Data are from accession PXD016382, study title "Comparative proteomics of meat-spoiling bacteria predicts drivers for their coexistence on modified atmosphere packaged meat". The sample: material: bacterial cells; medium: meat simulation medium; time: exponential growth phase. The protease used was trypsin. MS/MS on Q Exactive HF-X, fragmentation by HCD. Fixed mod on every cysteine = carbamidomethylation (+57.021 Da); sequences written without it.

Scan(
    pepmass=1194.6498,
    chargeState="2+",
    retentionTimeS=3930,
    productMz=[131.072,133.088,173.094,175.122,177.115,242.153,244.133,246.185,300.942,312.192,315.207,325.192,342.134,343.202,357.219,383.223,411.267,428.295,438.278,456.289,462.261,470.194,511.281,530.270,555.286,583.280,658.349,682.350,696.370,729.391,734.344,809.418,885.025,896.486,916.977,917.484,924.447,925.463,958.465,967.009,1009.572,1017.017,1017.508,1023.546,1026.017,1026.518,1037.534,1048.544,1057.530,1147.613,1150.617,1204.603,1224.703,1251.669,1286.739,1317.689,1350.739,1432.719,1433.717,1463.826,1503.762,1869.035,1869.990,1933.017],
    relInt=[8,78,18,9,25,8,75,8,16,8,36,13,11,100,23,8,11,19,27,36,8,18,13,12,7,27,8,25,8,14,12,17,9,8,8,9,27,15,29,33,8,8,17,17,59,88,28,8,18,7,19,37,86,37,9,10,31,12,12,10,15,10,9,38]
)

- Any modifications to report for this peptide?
  Yes, the peptide is modified: oxidation on M17.

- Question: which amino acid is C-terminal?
  Lysine, i.e. K.

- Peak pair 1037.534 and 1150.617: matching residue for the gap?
  The observed gap, 113.083, agrees with the residue mass of leucine or isoleucine (L/I), 113.084.

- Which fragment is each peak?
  {"173.09": "b2", "242.15": "internal QI", "244.13": "b3", "246.19": "y2", "315.21": "a4", "325.19": "b4-H2O", "342.13": "internal PED", "343.20": "b4", "428.30": "a5", "438.28": "b5-H2O", "456.29": "b5", "462.26": "y4", "470.19": "internal PEDQ", "583.28": "internal PEDQI", "682.35": "internal PEDQIV", "809.42": "y7", "924.45": "y8", "967.01": "y17++", "1023.55": "y18++", "1037.53": "y9", "1150.62": "y10", "1251.67": "y11", "1286.74": "y12-CH4SO", "1350.74": "y12", "1463.83": "y13", "1933.02": "y17"}

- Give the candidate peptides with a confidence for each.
  TAAVLPEDQIVTLIDTM(+15.99)VTDVK (almost certain, 99%)

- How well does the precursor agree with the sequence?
  The calculated value is m/z 1194.6325, and the resulting error is +14.4 ppm.

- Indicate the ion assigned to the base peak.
  mz=343.202; ion=b4; description=the first 4 residues (TAAV), charge 1+

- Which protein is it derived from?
  DUF1129 domain-containing protein (BTBSAS_60091, A0A1D2JYV6, Brochothrix thermosphacta), residues 29 to 50.

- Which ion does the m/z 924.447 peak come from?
  The peak at m/z 924.447 belongs to y8, i.e. the last 8 residues (DTMVTDVK), charge 1+.